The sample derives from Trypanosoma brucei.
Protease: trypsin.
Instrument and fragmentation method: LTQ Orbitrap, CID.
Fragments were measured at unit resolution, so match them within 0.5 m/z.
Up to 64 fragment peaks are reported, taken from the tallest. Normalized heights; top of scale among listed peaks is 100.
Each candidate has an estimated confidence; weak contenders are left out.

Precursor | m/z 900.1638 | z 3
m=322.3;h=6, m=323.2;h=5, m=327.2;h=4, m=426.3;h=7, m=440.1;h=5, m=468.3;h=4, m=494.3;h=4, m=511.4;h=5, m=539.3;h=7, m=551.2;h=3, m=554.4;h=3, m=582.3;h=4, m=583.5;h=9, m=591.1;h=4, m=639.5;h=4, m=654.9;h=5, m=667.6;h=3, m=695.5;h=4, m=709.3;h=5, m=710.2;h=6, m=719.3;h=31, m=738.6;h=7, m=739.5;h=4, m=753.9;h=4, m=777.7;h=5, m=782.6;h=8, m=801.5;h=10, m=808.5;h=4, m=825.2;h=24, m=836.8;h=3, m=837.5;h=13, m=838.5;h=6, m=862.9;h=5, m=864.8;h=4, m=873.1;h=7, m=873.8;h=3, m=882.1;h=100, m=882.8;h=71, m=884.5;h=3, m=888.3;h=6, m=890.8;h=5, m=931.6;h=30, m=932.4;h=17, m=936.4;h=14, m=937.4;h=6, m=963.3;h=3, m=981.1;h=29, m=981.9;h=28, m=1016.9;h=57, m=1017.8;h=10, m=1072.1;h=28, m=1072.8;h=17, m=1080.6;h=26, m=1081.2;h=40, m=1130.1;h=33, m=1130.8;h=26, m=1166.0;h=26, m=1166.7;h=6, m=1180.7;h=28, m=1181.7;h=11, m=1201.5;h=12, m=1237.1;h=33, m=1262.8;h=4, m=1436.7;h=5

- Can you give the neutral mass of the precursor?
  It comes to 2697.470 Da, via (m/z − 1.00728) × 3.

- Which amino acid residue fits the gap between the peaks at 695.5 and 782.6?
  Gap 87.1: serine (S), residue mass 87.0.

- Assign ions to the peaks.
  695.5 y7, 782.6 y8 +S, 1180.7 y12, 654.9 y13++ +K, 1436.7 y14 +K, 719.3 y14++, 882.1 y18++, 931.6 y19++ +V, 981.1 y20++ +V, 1016.9 y21++ +A, 1130.1 y23++ +VQ, 1166.0 y24++ +A, 1201.5 y25++ +A, 1237.1 y26++ +A, 440.1 b5, 539.3 b6 +V, 738.6 b8 +QA, 837.5 b9 +V, 936.4 b10 +V, 825.2 y26+++ or y17-NH3++, 1080.6 y22++ or b23-H2O++, 739.5 b8 isotope, 838.5 b9 isotope, 937.4 b10 isotope, 1181.7 y12 isotope

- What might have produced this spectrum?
  ILAAAVQAVVPGGDKKPSTLSSSSSATR
Estimated confidence: 0.99

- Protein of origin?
  Uncharacterized protein (Tb10.61.3130, Q388M0), residues 105 to 132.

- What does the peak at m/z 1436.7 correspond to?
  The peak at m/z 1436.7 comes from y14, that is, the last 14 residues (KKPSTLSSSSSATR), charge 1+.

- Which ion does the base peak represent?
  m/z 882.1 represents y18++, namely the last 18 residues (PGGDKKPSTLSSSSSATR), charge 2+.